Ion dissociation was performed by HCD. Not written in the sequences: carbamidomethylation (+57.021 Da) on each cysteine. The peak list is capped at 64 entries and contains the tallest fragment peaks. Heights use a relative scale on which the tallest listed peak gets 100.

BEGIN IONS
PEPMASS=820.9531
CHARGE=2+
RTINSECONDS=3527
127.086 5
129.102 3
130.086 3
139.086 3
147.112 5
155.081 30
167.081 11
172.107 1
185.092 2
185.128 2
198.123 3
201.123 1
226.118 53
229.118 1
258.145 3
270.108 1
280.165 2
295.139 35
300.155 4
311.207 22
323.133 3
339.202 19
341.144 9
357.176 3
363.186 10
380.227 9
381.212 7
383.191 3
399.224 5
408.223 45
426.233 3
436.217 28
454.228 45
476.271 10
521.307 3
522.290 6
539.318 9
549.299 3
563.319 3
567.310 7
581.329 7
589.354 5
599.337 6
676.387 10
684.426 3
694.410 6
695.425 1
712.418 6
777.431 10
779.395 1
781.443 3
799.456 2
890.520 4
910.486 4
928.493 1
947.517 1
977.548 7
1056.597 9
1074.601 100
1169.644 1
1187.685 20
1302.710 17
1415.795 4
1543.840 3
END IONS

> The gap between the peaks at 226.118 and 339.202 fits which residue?
The peaks are 113.084 apart, matching leucine or isoleucine (L/I) with residue mass 113.084.

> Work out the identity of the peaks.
{"127.09": "a2", "129.10": "y1-H2O", "130.09": "y1-NH3", "147.11": "y1", "155.08": "b2", "167.08": "internal-PS-H2O", "185.09": "internal-PS", "185.13": "internal-AL", "198.12": "a3", "201.12": "internal-SL", "226.12": "b3", "229.12": "internal-LD", "258.15": "y2-H2O", "300.16": "internal-ALD", "311.21": "a4", "339.20": "b4", "357.18": "internal-GALD", "363.19": "y3", "399.22": "internal-PSLT", "426.23": "a5", "436.22": "b5-H2O", "454.23": "b5", "476.27": "y4", "539.32": "a6", "549.30": "b6-H2O", "567.31": "b6", "589.35": "y5", "599.34": "internal-PSLTSL", "676.39": "y6", "777.43": "y7", "890.52": "y8", "947.52": "b10-H2O", "977.55": "y9", "1056.60": "y10-H2O", "1074.60": "y10", "1187.69": "y11", "1302.71": "y12", "1415.80": "y13", "1543.84": "y15"}

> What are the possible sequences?
PGALDLPSLTSLLSEK
ID confidence: almost certain
Next best: none found

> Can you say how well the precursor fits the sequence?
We calculate m/z 820.9589, so the error is -7.1 ppm.